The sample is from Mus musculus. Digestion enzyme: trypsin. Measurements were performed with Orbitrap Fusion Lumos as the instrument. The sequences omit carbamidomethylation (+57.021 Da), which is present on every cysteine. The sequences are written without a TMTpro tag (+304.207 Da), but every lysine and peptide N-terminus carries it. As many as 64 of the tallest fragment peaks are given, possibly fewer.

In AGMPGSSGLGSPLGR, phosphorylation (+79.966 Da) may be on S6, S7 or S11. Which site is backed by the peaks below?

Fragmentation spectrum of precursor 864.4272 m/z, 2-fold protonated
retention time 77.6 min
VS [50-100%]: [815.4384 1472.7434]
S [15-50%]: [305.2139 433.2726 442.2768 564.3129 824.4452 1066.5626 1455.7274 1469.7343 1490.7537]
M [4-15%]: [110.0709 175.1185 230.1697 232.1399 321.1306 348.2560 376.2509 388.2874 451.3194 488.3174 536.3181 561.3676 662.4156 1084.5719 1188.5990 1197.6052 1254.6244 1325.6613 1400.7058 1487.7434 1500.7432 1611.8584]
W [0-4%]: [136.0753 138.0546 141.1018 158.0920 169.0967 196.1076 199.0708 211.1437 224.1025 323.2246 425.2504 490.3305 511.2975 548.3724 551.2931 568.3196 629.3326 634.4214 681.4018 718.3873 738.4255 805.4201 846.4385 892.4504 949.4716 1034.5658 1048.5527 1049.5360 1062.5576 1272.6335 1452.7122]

Site = S11; peptide = AGMPGSSGLGS[Phospho]PLGR. There is a fit between b(7) at 892.4504, b(8) at 949.4716 and b(9) at 1062.5576 and S11, and none between b(7) at 892.4504, b(8) at 949.4716 and b(9) at 1062.5576 and S7. The signal assigned to b(7) at 892.4504, b(8) at 949.4716 and b(9) at 1062.5576 is compatible with S11 and not with S6.

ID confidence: firm
Peak annotations:
mz,ion
158.0920,y(1)-NH3
175.1185,y(1)
211.1437,int. PL
232.1399,y(2)
305.2139,whole tag
348.2560,a(1)
376.2509,b(1)
425.2504,y(4)-NH3
433.2726,b(2)
442.2768,y(4)
511.2975,y(5)-H3PO4
536.3181,a(3)
564.3129,b(3)
568.3196,y(6)-H3PO4
681.4018,y(7)-H3PO4
718.3873,b(5)
738.4255,y(8)-H3PO4
805.4201,b(6)
815.4384,precursor-H3PO4++
892.4504,b(7)
949.4716,b(8)
1034.5658,a(9)
1062.5576,b(9)
1066.5626,y(12)-H3PO4
1188.5990,b(11)-H3PO4
1197.6052,y(13)-H3PO4
1254.6244,y(14)-H3PO4